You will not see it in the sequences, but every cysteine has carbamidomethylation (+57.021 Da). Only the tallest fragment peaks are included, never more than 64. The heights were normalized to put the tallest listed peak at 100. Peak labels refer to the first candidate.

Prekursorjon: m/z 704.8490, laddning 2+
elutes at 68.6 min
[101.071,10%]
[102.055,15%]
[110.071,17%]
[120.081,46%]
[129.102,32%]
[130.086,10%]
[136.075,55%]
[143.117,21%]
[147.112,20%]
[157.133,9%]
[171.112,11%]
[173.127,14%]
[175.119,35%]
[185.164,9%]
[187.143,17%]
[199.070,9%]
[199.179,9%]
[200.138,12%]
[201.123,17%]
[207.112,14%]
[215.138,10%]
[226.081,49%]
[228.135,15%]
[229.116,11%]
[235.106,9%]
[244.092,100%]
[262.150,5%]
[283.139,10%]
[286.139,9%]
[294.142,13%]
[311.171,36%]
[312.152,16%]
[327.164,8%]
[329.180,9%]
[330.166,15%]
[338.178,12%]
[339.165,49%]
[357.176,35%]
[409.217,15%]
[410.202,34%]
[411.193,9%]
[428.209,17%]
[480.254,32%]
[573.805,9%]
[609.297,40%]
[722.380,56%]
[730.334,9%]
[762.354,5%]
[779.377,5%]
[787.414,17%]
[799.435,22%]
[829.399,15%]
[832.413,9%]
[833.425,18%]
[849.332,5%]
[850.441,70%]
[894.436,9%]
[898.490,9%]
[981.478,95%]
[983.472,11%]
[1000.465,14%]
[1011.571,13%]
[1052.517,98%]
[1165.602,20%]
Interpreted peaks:
244.09  b2
1052.52  y9
981.48  y8
850.44  y7
722.38  y6
136.08  Imm-Y
339.17  b3-H2O
226.08  b2-H2O
609.30  y5
175.12  y1
357.18  b3
410.20  b4-H2O
480.25  y4
1165.60  y10
428.21  b4
102.06  a1
228.14  int NI
409.22  y3
1000.47  b9
207.11  int AY-CO
200.14  int NI-CO
338.18  y2
101.07  Imm-Q
329.18  a3
235.11  int AY
411.19  b4-NH3
Top candidate: ENIAMQLEAAYR, high
PTMs: none
Monoisotopic mass: 1407.6816 Da
Precursor mass error: +1.3 ppm
Explained intensity: 64%
Bonds covered: 10 of 11
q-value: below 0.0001
Measured neutral mass: 1407.683 Da
Order taken from the database: E1-N2

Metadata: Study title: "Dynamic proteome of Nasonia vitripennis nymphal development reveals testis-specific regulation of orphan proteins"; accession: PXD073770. Material from Nasonia vitripennis was analysed. Digestion of the proteins employed trypsin. Analysis was carried out on Q Exactive HF.